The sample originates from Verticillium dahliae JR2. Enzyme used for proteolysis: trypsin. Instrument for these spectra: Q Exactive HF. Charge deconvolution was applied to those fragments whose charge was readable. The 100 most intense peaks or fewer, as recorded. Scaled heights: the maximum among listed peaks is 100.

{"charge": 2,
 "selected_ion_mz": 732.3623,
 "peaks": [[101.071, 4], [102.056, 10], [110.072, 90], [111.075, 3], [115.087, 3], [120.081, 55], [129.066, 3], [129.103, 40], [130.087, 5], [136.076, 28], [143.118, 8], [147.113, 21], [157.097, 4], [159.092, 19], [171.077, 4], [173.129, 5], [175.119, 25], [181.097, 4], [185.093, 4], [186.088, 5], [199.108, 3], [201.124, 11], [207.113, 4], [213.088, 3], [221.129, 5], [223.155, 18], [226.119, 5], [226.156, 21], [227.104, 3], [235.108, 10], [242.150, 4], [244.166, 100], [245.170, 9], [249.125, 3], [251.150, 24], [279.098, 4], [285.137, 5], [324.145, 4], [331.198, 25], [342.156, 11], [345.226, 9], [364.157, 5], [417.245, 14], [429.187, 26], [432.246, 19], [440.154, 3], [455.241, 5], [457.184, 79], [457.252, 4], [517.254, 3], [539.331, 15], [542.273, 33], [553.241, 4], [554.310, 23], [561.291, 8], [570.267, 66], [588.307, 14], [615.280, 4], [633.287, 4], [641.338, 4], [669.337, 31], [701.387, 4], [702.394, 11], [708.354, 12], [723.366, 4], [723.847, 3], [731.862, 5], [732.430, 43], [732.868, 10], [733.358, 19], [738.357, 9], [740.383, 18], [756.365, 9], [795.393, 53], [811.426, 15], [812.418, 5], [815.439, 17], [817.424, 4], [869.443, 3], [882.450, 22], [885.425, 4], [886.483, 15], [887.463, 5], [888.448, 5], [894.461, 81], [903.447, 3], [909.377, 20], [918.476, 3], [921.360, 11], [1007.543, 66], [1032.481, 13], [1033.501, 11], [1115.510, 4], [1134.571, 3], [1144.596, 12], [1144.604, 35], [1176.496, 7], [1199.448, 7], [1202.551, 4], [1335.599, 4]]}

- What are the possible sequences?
  * DGFHLVSFETSPK - 99%

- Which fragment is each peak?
  - E immonium, 102.06
- H immonium, 110.07
- H immonium M+1, 111.08
- F immonium, 120.08
- y1-H2O, 129.10
- y1-NH3, 130.09
- y1, 147.11
- SP-CO internal, 157.10
- SP internal, 185.09
- SF-CO internal, 207.11
- HL-CO internal, 223.16
- y2-H2O, 226.16
- SF internal, 235.11
- y2, 244.17
- y2 M+1, 245.17
- HL internal, 251.15
- FH internal, 285.14
- y3, 331.20
- GFH internal, 342.16
- a4, 429.19
- y4, 432.25
- GFHL internal, 455.24
- b4, 457.18
- a5, 542.27
- y5, 561.29
- b5, 570.27
- a6, 641.34
- b6, 669.34
- y6, 708.35
- parent-H2O²⁺, 723.37
- parent-NH3²⁺, 723.85
- b7-H2O, 738.36
- b7, 756.37
- y7, 795.39
- b8-H2O, 885.43
- y8, 894.46
- b8, 903.45
- y9, 1007.54
- b9, 1032.48
- b10-H2O, 1115.51
- y10, 1144.60
- b11-H2O, 1202.55

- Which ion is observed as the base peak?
  That peak, m/z 244.166, is y2: the last 2 residues (PK), charge 1+.

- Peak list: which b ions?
  b4, b5, b6, b7, b8 and b9.

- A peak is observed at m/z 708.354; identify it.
  The ion y6 accounts for m/z 708.354: the last 6 residues (FETSPK), charge 1+.